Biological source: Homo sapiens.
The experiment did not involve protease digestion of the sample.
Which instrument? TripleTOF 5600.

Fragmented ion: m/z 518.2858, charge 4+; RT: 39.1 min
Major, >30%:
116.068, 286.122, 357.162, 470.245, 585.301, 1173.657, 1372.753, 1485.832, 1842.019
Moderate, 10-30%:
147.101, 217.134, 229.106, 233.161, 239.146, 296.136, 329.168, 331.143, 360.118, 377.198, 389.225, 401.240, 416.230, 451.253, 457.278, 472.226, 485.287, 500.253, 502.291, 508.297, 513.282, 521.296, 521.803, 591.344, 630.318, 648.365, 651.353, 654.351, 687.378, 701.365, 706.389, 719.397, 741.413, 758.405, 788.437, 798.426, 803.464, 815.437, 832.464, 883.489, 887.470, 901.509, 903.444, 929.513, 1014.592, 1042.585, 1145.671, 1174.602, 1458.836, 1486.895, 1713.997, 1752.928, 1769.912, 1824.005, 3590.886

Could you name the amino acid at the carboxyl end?
P, that is, proline.

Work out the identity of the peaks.
116.068 y(1) +P, 585.301 y(6), 416.230 b(3) +KMR, 719.397 b(6) +MAT, 929.513 b(8) +PL, 1042.585 b(9) +L, 521.803 b(9)++, 1173.657 b(10) +M, 651.353 b(11)++ +Q, 1372.753 b(12) +A, 1485.832 b(13) +L, 1842.019 b(17), 701.365 b(6)-H2O, 798.426 b(7)-H2O, 513.282 b(9)-NH3++, 1752.928 b(16)-H2O, 1824.005 b(17)-H2O, 901.509 a(8), 1014.592 a(9), 229.106 internal-PM, 286.122 internal-PMG, 331.143 internal-MQA, 357.162 internal-PMGA, 470.245 internal-PMGAL

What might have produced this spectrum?
KMRMATPLLMQALPMGALP (confident, 99%)

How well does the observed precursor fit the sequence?
The calculated value is m/z 518.2828, and the resulting error is +5.7 ppm.